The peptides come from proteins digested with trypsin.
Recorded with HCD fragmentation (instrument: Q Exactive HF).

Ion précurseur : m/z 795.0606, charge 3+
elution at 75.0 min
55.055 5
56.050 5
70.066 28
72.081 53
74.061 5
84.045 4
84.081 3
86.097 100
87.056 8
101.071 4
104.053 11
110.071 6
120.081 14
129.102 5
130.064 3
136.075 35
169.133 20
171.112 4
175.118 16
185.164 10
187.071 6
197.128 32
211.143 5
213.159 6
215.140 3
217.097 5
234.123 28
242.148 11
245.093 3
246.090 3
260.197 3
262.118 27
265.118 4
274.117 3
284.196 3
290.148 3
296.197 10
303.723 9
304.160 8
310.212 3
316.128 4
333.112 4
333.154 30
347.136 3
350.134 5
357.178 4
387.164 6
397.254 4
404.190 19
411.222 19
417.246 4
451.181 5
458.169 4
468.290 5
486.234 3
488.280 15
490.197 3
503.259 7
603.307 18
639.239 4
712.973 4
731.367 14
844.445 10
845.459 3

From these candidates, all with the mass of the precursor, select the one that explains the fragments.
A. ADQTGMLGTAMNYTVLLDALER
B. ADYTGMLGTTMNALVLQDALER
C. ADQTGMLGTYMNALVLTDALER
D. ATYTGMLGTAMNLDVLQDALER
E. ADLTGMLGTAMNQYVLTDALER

B
Matches (b and y ions) = 6 for A, 11 for B, 6 for C, 7 for D and 6 for E.

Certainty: secure
Matched peaks:
- Imm-V, 72.081
- Imm-T, 74.061
- Imm-E-H2O, 84.045
- Imm-L/I, 86.097
- Imm-N, 87.056
- Imm-Q, 101.071
- Imm-M, 104.053
- Imm-Y, 136.075
- LG internal, 171.112
- y1, 175.118
- LV-CO internal, 185.164
- b2, 187.071
- LV internal, 213.159
- LQ internal, 242.148
- MN internal, 246.090
- YT internal, 265.118
- ALV internal, 284.196
- y2, 304.160
- TMN internal, 347.136
- b3, 350.134
- y6-H2O++, 357.178
- y3, 417.246
- b4, 451.181
- y4, 488.280
- b5-H2O, 490.197
- y5, 603.307
- b6, 639.239
- y6, 731.367
- y7, 844.445
Likely co-fragmented peptide: NFAAVLPVVDPTDYEAVIAHLK [z=3] - y2 260.197, b2 262.118, b3 333.154, y3 397.254, b4 404.190, y4 468.290, b5 503.259